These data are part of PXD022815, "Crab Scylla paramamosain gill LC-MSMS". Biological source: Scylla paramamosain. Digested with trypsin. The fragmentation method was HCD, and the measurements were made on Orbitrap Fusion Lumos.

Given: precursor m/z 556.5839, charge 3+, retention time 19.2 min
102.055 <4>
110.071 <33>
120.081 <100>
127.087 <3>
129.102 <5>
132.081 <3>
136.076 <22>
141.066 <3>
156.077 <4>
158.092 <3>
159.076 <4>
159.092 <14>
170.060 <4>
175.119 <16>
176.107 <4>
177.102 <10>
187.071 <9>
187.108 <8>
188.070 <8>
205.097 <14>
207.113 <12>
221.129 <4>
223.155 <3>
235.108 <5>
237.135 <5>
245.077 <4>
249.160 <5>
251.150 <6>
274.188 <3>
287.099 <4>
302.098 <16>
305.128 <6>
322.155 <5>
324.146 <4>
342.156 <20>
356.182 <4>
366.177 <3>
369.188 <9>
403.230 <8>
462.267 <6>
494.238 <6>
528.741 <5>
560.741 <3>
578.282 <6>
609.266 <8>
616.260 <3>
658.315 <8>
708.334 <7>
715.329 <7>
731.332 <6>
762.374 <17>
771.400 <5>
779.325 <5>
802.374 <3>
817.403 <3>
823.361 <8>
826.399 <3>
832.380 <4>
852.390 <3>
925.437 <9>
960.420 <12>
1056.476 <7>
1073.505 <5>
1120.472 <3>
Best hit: NDDIHLHDVDM[Dioxidation]VGR
Probability: 85%
Runners-up: nothing close
Chemical formula: C67H106N22O26S | Intensity explained: 20% | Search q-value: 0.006 | Precursor neutral mass: 1666.730 Da | Order not fixed by the main ion series: N1-H5, M11-G13
Assigned peaks:
175.119,y1
494.238,y4
609.266,y5
823.361,y7
1073.505,y9
708.334,b6
960.420,b8
158.092,y1-NH3
1056.476,y9-NH3
528.741,y9-NH3^2
110.071,Imm-H